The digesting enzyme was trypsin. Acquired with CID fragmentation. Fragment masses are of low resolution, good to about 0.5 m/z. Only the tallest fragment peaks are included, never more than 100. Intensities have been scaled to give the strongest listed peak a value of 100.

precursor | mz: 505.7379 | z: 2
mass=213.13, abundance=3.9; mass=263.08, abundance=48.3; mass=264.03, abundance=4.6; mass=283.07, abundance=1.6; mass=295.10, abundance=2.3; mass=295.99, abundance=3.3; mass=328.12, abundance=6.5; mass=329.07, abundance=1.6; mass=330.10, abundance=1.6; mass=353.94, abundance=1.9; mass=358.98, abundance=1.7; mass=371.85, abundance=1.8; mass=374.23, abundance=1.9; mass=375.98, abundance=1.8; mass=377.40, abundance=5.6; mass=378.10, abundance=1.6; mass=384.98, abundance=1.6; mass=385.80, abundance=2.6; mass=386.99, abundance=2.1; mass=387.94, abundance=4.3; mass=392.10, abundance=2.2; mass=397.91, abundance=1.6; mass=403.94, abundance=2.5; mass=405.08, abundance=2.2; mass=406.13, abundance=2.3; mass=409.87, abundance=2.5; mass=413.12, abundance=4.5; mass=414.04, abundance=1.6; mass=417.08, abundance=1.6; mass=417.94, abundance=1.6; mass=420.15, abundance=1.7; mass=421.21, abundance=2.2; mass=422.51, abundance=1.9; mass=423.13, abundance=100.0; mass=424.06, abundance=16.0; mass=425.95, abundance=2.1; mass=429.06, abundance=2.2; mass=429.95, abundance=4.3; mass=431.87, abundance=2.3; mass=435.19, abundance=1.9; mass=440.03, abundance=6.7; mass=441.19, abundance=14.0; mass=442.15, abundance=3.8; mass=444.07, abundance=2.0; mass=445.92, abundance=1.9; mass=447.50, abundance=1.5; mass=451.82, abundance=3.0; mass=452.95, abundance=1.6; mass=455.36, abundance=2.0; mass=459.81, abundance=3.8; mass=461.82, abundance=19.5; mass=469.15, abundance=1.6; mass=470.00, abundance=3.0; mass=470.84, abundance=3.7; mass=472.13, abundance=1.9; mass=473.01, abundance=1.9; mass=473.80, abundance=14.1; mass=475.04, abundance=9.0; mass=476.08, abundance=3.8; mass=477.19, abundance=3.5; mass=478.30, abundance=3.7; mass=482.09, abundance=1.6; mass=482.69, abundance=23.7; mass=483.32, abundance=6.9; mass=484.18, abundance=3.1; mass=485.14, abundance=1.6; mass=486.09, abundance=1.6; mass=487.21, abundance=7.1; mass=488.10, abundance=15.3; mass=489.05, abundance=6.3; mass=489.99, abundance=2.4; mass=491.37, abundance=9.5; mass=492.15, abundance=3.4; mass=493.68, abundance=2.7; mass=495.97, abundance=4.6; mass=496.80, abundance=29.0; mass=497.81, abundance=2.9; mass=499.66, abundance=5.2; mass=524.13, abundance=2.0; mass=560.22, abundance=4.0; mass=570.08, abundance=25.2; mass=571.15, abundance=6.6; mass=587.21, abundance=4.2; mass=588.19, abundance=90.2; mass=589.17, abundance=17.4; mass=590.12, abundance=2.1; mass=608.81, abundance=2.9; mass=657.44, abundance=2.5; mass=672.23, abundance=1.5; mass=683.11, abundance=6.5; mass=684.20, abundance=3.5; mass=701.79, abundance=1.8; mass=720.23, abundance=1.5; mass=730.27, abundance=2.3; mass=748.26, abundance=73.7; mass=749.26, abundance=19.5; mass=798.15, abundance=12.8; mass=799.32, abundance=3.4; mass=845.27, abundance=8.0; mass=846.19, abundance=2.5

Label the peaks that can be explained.
263.08	y2 +PF
423.13	y3 +C(cam)
570.08	y4 +M(ox)
683.11	y5 +L
798.15	y6 +D
213.13	b2 +VI
328.12	b3 +D
441.19	b4 +L
588.19	b5 +M(ox)
748.26	b6 +C(cam)
845.27	b7 +P
730.27	b6-18
496.80	parent-18^2
424.06	y3+i
442.15	b4+i
571.15	y4+i
589.17	b5+i
684.20	y5+i
749.26	b6+i
799.32	y6+i
846.19	b7+i

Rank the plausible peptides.
1) VIDLM(ox)C(cam)PF, probability 0.99

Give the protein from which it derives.
ATP synthase subunit beta (atpD, P0ABB6), residues 133 to 140.

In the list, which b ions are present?
b2, b3, b4, b5, b6 and b7.